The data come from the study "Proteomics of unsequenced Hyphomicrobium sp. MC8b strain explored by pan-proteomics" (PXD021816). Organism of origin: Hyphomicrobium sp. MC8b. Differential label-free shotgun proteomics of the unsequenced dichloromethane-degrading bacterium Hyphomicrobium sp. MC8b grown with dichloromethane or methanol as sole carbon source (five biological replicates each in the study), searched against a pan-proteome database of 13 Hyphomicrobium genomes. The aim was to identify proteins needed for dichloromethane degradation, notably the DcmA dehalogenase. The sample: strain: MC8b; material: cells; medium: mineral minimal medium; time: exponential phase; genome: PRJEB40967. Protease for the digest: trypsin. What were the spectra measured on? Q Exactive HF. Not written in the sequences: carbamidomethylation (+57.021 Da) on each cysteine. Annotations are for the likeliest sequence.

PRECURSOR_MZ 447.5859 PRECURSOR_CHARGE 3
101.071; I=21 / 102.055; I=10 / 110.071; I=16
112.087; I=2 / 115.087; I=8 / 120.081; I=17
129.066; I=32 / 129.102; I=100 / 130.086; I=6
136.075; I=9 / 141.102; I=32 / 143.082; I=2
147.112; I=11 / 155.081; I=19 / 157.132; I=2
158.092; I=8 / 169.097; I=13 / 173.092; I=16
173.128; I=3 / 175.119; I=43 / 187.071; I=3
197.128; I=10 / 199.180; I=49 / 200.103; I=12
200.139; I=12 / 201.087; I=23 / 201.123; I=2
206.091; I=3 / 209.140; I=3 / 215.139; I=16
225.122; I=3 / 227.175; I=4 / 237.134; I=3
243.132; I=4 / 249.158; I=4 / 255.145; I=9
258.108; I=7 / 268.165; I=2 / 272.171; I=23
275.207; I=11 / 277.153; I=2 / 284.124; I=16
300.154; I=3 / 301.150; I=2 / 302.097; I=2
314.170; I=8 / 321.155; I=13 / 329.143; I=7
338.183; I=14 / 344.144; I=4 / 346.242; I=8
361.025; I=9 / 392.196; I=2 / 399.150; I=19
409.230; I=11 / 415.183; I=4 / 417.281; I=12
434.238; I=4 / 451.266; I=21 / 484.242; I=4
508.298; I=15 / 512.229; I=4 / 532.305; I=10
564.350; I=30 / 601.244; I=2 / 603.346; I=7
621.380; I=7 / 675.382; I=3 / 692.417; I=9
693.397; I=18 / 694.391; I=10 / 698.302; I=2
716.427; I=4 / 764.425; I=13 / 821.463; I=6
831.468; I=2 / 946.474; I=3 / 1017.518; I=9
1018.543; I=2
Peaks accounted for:
147.112 → y1 +K
275.207 → y2 +K
346.242 → y3 +A
417.281 → y4 +A
532.305 → y5 +D
603.346 → y6 +A
716.427 → y7 +L
831.468 → y8 +D
946.474 → y9 +D
1017.518 → y10 +A
227.175 → b2 +II
129.102 → y1-H2O
130.086 → y1-NH3
199.180 → a2
Likeliest peptide: IIPADDLADAAKK
Confidence: high, 99%
Formula: C59H101N15O20
Backbone bonds with an ion: 11 of 12
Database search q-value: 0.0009
Order not shown by the fragments: none
Probably co-isolated: GAAEILYR, 2+, precursor 446.75. Ions: b2 129.066, y1 175.119, b3 200.103, b4 329.143, y2 338.183, y3 451.266, y4 564.350, y6 764.425